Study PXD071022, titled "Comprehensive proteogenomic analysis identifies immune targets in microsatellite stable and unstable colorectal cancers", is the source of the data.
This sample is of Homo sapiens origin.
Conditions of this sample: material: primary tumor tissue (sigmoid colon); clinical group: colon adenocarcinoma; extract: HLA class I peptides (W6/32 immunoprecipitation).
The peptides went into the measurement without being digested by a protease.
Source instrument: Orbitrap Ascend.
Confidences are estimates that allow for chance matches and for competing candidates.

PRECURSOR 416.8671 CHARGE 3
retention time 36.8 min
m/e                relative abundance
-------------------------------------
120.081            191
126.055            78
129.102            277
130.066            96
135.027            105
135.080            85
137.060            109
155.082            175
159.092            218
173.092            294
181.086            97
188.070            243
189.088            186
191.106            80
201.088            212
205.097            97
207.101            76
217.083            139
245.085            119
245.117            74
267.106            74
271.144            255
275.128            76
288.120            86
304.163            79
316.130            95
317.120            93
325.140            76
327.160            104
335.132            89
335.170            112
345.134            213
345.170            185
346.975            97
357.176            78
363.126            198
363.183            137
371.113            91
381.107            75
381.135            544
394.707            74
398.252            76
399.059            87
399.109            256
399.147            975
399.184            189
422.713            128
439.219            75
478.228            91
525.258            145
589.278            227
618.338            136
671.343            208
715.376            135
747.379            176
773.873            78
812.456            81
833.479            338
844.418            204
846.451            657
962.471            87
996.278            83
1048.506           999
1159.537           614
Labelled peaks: W immonium at 159.09, a2 at 173.09, b2 at 201.09, y1 at 205.10, b3 at 288.12, y2-18 at 316.13, y9^2 at 589.28, y4 at 618.34, y5 at 747.38, y6 at 846.45, y8 at 1048.51, y9-18 at 1159.54
Ranking:
  AESDVERKEW: high, 99%
PTMs: none
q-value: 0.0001
Protein: Arf-GAP with Rho-GAP domain, ANK repeat and PH domain-containing protein 1 (ARAP1, Q96P48)
Position in protein: 401-410
Protein's organism: Homo sapiens
Neutral mass: 1247.579 Da